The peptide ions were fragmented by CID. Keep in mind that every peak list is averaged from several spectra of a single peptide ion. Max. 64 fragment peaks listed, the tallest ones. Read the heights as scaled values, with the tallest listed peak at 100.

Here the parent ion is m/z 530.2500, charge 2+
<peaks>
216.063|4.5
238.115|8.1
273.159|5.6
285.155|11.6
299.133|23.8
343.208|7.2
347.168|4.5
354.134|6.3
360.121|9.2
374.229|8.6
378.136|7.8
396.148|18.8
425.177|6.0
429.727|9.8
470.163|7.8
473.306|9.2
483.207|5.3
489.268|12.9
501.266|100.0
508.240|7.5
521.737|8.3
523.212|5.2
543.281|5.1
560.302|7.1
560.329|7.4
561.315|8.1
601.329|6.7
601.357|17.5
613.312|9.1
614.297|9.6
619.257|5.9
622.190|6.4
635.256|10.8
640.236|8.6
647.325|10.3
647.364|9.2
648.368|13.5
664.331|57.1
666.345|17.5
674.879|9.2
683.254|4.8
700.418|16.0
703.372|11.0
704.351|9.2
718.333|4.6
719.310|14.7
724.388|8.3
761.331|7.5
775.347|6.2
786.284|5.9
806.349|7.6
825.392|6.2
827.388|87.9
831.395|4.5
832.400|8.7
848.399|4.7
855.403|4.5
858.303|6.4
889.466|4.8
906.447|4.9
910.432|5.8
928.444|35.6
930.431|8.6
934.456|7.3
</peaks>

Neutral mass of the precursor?
From (m/z − 1.00728) × 2 we get 1058.485 Da.

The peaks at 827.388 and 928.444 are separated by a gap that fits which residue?
The two peaks differ by 101.056; this matches threonine (T), residue mass 101.048.

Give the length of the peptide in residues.
Its length is 9 residues.

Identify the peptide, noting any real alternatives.
#1 MTYYGTAPR | confident

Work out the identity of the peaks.
y3 at 343.208, y5 at 501.266, y6 at 664.331, y7 at 827.388, y8 at 928.444, b3 at 396.148, y6-NH3 at 647.325, y8-H2O at 910.432, b3-H2O at 378.136, prec-NH3++ at 521.737

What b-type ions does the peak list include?
b3.

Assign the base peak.
The peak at m/z 501.266 is the ion y5, which here means the last 5 residues (GTAPR), charge 1+.